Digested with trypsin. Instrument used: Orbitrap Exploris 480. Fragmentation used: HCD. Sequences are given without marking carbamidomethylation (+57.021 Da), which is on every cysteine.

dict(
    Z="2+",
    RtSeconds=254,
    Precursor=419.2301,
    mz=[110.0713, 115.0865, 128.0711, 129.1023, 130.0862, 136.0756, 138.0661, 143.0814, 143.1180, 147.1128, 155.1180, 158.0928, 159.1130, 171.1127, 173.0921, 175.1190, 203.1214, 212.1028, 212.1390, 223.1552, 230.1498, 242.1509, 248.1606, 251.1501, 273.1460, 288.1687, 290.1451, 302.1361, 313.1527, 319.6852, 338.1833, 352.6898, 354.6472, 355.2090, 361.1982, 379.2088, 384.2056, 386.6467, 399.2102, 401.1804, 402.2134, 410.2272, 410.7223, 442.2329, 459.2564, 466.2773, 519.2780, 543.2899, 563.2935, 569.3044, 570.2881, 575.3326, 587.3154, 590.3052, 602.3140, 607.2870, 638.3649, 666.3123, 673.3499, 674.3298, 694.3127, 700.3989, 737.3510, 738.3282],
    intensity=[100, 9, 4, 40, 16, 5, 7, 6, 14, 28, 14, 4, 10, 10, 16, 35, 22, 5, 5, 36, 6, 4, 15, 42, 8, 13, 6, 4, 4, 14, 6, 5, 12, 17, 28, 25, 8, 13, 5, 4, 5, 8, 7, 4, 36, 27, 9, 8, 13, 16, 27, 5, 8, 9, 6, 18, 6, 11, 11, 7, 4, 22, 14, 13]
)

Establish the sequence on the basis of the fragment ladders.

Charge 2+ and m/z 419.2301 put the neutral mass of the precursor at 836.446 Da.

Start at 19.018 (water plus a proton) and follow the y series from the C-terminus:
y1 147.1128: +128.0950 = K
y2 248.1606: +101.0478 = T
y4 459.2564: +211.0958 = a gap that could be N + P
y5 587.3154: +128.0590 = Q
y6 700.3989: +113.0835 = L/I
Last y ion to MH+: 137.05 = H

b ions read from the N-terminal end; the starting point is a proton (1.007):
b2 251.1501: +250.1428 = a gap that could be H + L/I
b3 379.2088: +128.0587 = Q
b5 590.3052: +211.0964 = a gap that could be N + P
Taking water and the last b ion from MH+ leaves 229.14 = a gap that could be K + T

So far the sequence reads HLQ(211.0964 Da)TK, with masses in place of the unread parts. L = Leu or Ile.

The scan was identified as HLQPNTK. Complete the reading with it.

The gap of 211.0964 is PN, calculated 211.096.
The whole peptide comes to 836.450 Da, against 836.446 measured.

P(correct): 0.85
Runners-up: HIQPNTK 0.05
What each peak is for the first candidate: 110.0713: immonium H, 129.1023: y1-H2O, 130.0862: y1-NH3, 147.1128: y1, 212.1028: PN internal, 223.1552: a2, 230.1498: y2-H2O, 242.1509: LQ internal, 248.1606: y2, 251.1501: b2, 313.1527: PNT internal, 361.1982: b3-H2O, 379.2088: b3, 410.2272: parent-H2O++, 410.7223: parent-NH3++, 442.2329: y4-NH3, 459.2564: y4, 569.3044: y5-H2O, 570.2881: y5-NH3, 587.3154: y5, 590.3052: b5, 674.3298: b6-NH3, 700.3989: y6